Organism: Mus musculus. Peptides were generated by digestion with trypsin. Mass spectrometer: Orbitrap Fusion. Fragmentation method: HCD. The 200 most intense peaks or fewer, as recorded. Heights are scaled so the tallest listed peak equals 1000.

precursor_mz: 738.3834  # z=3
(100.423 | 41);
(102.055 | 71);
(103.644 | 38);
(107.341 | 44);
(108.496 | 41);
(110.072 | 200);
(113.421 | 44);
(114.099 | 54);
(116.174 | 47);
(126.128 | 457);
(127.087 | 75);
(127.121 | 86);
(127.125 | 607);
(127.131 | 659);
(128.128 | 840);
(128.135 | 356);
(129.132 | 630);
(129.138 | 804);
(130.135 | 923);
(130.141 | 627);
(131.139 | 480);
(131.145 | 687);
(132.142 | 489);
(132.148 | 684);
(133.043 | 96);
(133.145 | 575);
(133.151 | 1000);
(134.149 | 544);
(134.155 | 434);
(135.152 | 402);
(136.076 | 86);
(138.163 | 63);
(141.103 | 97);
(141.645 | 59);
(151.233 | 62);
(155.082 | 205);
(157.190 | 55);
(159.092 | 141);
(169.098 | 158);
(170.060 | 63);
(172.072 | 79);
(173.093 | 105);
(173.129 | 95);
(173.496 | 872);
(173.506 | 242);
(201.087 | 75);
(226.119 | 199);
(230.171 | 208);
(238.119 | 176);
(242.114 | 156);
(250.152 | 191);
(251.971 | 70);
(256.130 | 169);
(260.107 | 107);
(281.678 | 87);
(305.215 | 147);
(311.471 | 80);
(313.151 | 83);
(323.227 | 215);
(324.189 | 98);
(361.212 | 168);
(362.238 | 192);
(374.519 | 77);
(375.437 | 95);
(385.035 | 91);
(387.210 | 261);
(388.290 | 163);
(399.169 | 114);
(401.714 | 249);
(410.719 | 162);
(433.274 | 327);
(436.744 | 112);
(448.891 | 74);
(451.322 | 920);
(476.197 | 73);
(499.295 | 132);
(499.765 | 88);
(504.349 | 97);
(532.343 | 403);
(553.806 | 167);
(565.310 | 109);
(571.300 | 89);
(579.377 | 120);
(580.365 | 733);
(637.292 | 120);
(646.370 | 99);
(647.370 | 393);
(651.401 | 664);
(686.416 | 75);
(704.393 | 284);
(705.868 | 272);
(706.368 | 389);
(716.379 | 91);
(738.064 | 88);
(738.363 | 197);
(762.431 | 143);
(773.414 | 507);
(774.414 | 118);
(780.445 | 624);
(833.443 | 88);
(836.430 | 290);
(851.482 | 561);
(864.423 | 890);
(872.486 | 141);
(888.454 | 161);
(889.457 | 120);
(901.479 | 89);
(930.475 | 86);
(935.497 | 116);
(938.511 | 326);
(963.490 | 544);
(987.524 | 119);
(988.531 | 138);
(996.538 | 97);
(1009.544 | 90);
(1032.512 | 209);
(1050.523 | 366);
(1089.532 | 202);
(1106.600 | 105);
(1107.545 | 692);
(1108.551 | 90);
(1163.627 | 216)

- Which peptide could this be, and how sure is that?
  [+304.2071]-GAVDGC[+57.0215]VSGPASAEAEK[+304.2071]
Chance of being right: 0.99
Other possibilities: nothing close

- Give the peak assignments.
  tag reporter = 133.151, tag reporter = 130.135, y1 = 451.322, b6 = 864.423, tag reporter = 128.128, tag reporter = 129.138, y2 = 580.365, b9 = 1107.545, tag reporter = 131.145, tag reporter = 132.148, y3 = 651.401, tag reporter = 127.131, tag reporter = 129.132, tag reporter = 130.141, y4 = 780.445, tag reporter = 127.125, tag reporter = 133.145, y5 = 851.482, tag reporter = 134.149, b7 = 963.490, tag reporter = 132.142, tag reporter = 131.139, tag reporter = 126.128, tag reporter = 134.155, b3 = 532.343, tag reporter = 135.152, b4 = 647.370, b8 = 1050.523, tag reporter = 128.135, b2 = 433.274, y6 = 938.511, a6 = 836.430, b5 = 704.393, y9 = 1163.627, b8-H2O = 1032.512, internal-GP = 155.082, b9-H2O = 1089.532, internal-GPA = 226.119, b1 = 362.238, internal-PAS-H2O = 238.119, internal-PAS = 256.130, y8++ = 553.806, internal-PA = 169.098, internal-SGP = 242.114, whole tag = 305.215, y4-H2O = 762.431, a7 = 935.497, internal-C[+57.0215]V = 260.107, y8 = 1106.600, internal-AE-CO = 173.093, a3 = 504.349, internal-PA-CO = 141.103, imm C(cam) = 133.043, y7 = 1009.544, b9 isotope = 1108.551, y2-H2O++ = 281.678, tag reporter = 127.121, internal-SGPA = 313.151, internal-GP-CO = 127.087, internal-AE = 201.087, imm E = 102.055

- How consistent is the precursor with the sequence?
  The calculated m/z is 738.3836, so the error is -0.3 ppm.

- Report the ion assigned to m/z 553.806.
  The identity of the m/z 553.806 peak is y8++: the last 8 residues (PASAEAEK), charge 2+.

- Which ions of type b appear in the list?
  b1, b2, b3, b4, b5, b6, b7, b8 and b9.

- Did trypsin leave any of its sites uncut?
  No, none.